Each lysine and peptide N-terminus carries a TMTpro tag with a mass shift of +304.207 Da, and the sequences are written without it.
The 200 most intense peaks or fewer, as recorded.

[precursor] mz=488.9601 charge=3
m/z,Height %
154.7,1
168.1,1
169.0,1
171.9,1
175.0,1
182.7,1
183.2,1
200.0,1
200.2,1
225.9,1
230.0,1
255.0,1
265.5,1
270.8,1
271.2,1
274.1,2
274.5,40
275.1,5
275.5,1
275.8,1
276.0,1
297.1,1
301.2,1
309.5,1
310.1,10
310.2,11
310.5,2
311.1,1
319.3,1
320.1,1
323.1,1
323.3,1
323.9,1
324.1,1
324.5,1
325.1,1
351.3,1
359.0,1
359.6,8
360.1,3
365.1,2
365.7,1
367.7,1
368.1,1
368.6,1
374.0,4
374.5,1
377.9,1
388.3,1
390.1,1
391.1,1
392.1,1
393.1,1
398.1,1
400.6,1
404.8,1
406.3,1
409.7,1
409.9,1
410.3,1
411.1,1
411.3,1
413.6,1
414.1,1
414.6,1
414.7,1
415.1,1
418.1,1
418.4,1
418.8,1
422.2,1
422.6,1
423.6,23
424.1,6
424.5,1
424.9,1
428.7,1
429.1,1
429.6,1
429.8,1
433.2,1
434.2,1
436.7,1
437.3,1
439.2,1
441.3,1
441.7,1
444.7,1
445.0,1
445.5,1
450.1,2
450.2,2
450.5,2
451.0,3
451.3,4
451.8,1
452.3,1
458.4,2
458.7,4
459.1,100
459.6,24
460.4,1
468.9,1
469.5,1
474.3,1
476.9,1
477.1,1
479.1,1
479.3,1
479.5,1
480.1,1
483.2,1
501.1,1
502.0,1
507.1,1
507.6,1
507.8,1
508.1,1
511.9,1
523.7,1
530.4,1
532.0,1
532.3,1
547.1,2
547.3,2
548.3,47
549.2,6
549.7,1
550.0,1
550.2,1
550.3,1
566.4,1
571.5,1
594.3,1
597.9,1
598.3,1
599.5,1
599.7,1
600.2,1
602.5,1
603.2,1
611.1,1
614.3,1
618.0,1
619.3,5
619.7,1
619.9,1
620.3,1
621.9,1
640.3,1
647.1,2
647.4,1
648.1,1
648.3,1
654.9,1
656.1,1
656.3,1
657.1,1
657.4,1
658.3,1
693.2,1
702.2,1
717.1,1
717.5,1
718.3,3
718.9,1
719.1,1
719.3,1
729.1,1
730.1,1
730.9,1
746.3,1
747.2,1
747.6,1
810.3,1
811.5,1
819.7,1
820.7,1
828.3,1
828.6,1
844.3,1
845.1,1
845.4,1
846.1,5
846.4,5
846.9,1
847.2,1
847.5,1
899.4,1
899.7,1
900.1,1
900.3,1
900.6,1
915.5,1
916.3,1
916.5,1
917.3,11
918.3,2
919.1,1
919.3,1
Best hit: LNDAQAPK
ID confidence: near certain
Mods: only the fixed ones
Monoisotopic mass: 1463.8593 Da
Backbone bonds with an ion: 4 of 7
Organism: Staphylococcus aureus
Order not fixed by the main ion series: L1-A4
Peaks accounted for: 451.3 [y1], 548.3 [y2], 274.5 [y2(2+)], 310.2 [y3(2+)], 374.0 [y4(2+)], 718.3 [b4], 359.6 [b4(2+)], 846.4 [b5], 423.6 [b5(2+)], 917.3 [b6], 459.1 [b6(2+)], 450.2 [b6-18(2+)], 549.2 [y2 M+1], 918.3 [b6 M+1]

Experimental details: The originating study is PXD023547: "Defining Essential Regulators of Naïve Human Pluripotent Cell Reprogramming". This sample is of Homo sapiens origin. Experimental condition: material: pluripotent stem cell chromatin; extract: anti-PCGF3+5 chromatin immunoprecipitation (RIME). Enzyme: trypsin. Recorded with CID fragmentation (instrument: Orbitrap Fusion Lumos). The fragment scans are low resolution (about ±0.5 m/z).